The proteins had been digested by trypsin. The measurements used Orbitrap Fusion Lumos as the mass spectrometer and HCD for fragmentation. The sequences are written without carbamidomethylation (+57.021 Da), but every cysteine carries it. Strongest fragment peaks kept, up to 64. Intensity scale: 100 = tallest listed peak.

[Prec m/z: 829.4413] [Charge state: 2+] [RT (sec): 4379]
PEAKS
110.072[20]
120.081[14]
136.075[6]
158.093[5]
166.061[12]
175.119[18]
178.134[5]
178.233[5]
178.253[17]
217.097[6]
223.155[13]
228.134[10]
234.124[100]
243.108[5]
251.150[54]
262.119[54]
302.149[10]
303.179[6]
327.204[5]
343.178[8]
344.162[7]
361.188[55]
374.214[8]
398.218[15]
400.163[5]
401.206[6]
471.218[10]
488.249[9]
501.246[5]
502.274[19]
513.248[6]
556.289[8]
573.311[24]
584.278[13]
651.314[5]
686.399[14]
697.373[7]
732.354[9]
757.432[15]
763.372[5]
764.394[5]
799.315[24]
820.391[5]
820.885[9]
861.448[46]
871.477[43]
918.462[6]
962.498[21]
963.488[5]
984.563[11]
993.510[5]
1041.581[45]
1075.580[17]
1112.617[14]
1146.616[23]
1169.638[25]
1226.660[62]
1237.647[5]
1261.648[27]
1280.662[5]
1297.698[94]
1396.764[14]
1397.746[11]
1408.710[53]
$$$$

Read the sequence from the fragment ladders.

The precursor ion at m/z 829.4413 carries charge 2+, so its neutral mass is 1656.868 Da.

y series, read from the C-terminus, starting from water plus a proton (19.018):
y1 175.119: +156.101 = R
y? 303.179: +128.060 = a gap that could be Q, or A + G
y? 374.214: +71.035 = A
y? 502.274: +128.060 = a gap that could be Q, or A + G
y? 573.311: +71.037 = A
y? 686.399: +113.088 = L/I
y? 757.432: +71.033 = A
y? 871.477: +114.045 = N
y? 984.563: +113.086 = L/I
y? 1041.581: +57.018 = G
y? 1112.617: +71.036 = A
y? 1169.638: +57.021 = G
y? 1226.660: +57.022 = G
y? 1297.698: +71.038 = A
y? 1396.764: +99.066 = V
From the end of the y ladder to the whole peptide (MH+): 261.11 = a gap that could be F + N

b series, read from the N-terminus, starting from a proton (1.007):
b2 262.119: +261.112 = a gap that could be F + N
b3 361.188: +99.069 = V

Reading, N- to C-terminus: {261.112}VAGGAGLNALA{128.060}A{128.060}R (unresolved stretches are given as masses). Each L may be isoleucine.

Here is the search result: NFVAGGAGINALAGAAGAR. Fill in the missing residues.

NF accounts for the 261.112 gap (calc. 261.111).
GA accounts for the 128.060 gap (calc. 128.059).
GA accounts for the 128.060 gap (calc. 128.059).
Peptide mass: 1656.870 Da (calculated).

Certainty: 0.99
Assigned peaks:
| m/z | ion |
|---|---|
| 234.12 | a2 |
| 1297.70 | y16 |
| 1226.66 | y15 |
| 361.19 | b3 |
| 262.12 | b2 |
| 1041.58 | y12 |
| 871.48 | y10 |
| 1169.64 | y14 |
| 573.31 | y7 |
| 502.27 | y6 |
| 175.12 | y1 |
| 757.43 | y9 |
| 686.40 | y8 |
| 1112.62 | y13 |
| 1396.76 | y17 |
| 120.08 | imm(F) |
| 984.56 | y11 |
| 228.13 | int IN |
| 556.29 | y7-NH3 |
| 343.18 | b3-H2O |
| 374.21 | y4 |
| 344.16 | b3-NH3 |
| 303.18 | y3 |
| 243.11 | int GGAG |
| 158.09 | y1-NH3 |
| 1280.66 | y16-NH3 |